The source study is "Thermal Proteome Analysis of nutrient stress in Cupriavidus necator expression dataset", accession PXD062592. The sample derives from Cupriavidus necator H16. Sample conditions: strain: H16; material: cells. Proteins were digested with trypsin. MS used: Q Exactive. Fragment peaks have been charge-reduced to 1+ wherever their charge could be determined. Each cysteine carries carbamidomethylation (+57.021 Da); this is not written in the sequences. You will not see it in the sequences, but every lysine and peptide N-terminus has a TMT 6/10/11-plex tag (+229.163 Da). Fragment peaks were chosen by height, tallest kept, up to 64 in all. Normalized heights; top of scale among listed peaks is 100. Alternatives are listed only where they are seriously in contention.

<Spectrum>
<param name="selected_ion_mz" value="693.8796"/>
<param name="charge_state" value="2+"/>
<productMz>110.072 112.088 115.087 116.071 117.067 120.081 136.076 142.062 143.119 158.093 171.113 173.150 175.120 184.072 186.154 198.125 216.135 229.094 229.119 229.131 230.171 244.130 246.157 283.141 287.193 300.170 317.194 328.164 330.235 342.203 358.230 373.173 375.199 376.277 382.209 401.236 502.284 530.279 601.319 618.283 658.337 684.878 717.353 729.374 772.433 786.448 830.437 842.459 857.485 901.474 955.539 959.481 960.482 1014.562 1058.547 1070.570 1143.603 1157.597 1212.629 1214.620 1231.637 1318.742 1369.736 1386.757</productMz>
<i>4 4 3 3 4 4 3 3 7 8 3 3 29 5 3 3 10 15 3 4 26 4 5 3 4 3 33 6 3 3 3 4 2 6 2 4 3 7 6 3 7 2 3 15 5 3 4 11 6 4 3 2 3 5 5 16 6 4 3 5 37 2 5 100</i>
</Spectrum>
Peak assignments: 175.120 y1, 246.157 y2, 317.194 y3, 786.448 y8, 857.485 y9, 287.193 b1, 401.236 b2, 530.279 b3, 601.319 b4, 658.337 b5, 729.374 b6, 842.459 b7, 955.539 b8, 1070.570 b9, 158.093 y1-NH3, 229.131 y2-NH3, 300.170 y3-NH3, 502.284 a3, 684.878 precursor-H2O++, 1386.757 precursor, 342.203 internal LLD, 112.088 imm(R-NH3), 230.171 whole tag
Best hit: GNEAGALLDAAR (firm)
Molecular formula: C55[13C]4H100N17[15N]O20
Calculated mass: 1385.7466 Da
Explained intensity: 60%
Bonds covered: 11 of 11
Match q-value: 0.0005
Precursor neutral mass: 1385.745 Da
Order not fixed by the main ion series: none